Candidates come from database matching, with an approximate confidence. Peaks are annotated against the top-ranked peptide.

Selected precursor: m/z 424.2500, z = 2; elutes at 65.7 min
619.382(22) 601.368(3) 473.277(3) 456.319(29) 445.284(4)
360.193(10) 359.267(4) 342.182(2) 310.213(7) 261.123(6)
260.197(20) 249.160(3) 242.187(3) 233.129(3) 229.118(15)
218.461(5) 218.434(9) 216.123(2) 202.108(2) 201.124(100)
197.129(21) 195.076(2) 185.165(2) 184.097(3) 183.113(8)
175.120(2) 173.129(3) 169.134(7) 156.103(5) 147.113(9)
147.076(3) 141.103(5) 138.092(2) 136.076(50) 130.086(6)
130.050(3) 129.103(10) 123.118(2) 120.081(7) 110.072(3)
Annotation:
mz,ion
129.10,y1-H2O
130.09,y1-NH3
136.08,imm. Y
147.11,y1
169.13,internal PV-CO
197.13,internal PV
201.12,a2
229.12,b2
233.13,internal YP-CO
242.19,y2-H2O
260.20,y2
261.12,internal YP
310.21,internal PVI
359.27,y3
360.19,internal YPV
456.32,y4
473.28,internal LYPV
619.38,y5
Top candidate: DLYPVIK (99%)
Mods: none
Calculated monoisotopic mass: 846.4851 Da
Mass error: +0.4 ppm
Share of listed intensity explained: 80%
Bond coverage: 5 of 6
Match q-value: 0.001
Source protein: Aldehyde dehydrogenase, dimeric NADP-preferring (Aldh3a1, P47739)
Location: 161-167
Order not fixed by the main ion series: D1-L2

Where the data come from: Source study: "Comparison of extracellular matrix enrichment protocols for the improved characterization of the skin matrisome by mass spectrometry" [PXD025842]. The origin of the sample is Mus musculus. The sample: material: back skin; extract: enzymatic decellularization (phospholipase A2). Digestion: trypsin. The instrument was Q Exactive HF.